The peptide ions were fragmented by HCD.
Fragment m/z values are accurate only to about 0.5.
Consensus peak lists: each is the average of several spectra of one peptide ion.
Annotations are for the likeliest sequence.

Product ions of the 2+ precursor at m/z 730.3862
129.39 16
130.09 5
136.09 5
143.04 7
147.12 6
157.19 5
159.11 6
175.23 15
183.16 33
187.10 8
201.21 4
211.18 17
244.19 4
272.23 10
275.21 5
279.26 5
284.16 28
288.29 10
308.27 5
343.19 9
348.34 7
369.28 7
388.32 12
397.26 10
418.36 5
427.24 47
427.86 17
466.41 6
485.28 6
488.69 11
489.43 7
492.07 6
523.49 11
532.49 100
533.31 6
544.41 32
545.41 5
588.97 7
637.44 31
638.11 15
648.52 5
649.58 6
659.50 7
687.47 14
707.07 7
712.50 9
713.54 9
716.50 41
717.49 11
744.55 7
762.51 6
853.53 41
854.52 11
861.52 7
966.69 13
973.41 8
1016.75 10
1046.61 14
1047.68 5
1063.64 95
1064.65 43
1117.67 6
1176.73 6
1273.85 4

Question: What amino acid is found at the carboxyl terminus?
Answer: The residue is arginine (R).

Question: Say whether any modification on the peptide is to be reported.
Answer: No, none to report.

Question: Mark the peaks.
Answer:
| m/z | ion |
|---|---|
| 157.19 | y1-H2O+ |
| 159.11 | a2+ |
| 175.23 | y1+ |
| 187.10 | b2+ |
| 284.16 | b3+ |
| 369.28 | a4+ |
| 388.32 | y3+ |
| 397.26 | b4+ |
| 427.24 | y8++ |
| 466.41 | a5+ |
| 523.49 | y10-H2O++ |
| 532.49 | y10++ |
| 544.41 | y5+ |
| 545.41 | y5+ isotope |
| 588.97 | y11++ |
| 637.44 | y12++ |
| 659.50 | y6+ |
| 716.50 | y7+ |
| 717.49 | y7+ isotope |
| 744.55 | b7+ |
| 853.53 | y8+ |
| 854.52 | y8+ isotope |
| 966.69 | y9+ |
| 973.41 | b10+ |
| 1046.61 | y10-NH3+ |
| 1047.68 | y10-NH3+ isotope |
| 1063.64 | y10+ |
| 1064.65 | y10+ isotope |
| 1176.73 | y11+ |
| 1273.85 | y12+ |

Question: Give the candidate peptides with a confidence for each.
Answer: GEPLPIHGDGVNVR
Reliability: 99%

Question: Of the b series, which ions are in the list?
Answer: b2, b3, b4, b7 and b10.

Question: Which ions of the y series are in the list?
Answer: y1, y3, y5, y6, y7, y8, y9, y10, y11 and y12.

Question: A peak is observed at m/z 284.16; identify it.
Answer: The ion b3+ accounts for m/z 284.16: the first 3 residues (GEP), charge 1+.

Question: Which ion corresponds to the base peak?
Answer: Ion: y10++. m/z: 532.49. Corresponds to the last 10 residues (PIHGDGVNVR), charge 2+.